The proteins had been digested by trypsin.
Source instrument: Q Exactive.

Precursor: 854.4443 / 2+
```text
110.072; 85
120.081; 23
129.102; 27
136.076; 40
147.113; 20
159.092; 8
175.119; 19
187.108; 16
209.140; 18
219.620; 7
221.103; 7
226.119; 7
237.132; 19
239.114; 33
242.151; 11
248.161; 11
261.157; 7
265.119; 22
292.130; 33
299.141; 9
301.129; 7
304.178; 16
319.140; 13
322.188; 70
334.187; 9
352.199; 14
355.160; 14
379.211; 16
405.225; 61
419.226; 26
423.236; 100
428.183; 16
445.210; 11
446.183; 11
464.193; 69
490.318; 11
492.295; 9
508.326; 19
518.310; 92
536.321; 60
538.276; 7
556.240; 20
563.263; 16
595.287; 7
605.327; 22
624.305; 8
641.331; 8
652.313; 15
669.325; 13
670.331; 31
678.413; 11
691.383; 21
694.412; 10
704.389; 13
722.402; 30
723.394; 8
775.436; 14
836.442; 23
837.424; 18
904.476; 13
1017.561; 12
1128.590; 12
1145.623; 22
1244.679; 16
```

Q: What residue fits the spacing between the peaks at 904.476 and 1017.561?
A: The spacing comes out at 113.085. That corresponds to leucine or isoleucine (L/I), residue mass 113.084.

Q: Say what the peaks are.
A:
110.072 Imm-H
129.102 y1-18
136.076 Imm-Y
147.113 y1
248.161 y2
299.141 a2
379.211 y8-18^2
419.226 y4
446.183 b3-18
464.193 b3
563.263 b4
605.327 y6
691.383 y13^2
775.436 y8
904.476 y9
1017.561 y10
1128.590 y11-17
1145.623 y11
1244.679 y12

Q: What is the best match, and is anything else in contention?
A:
* YYHVQLEGISVGNTK	very high, 99%

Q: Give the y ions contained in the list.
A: y1, y2, y4, y6, y8, y9, y10, y11, y12 and y13.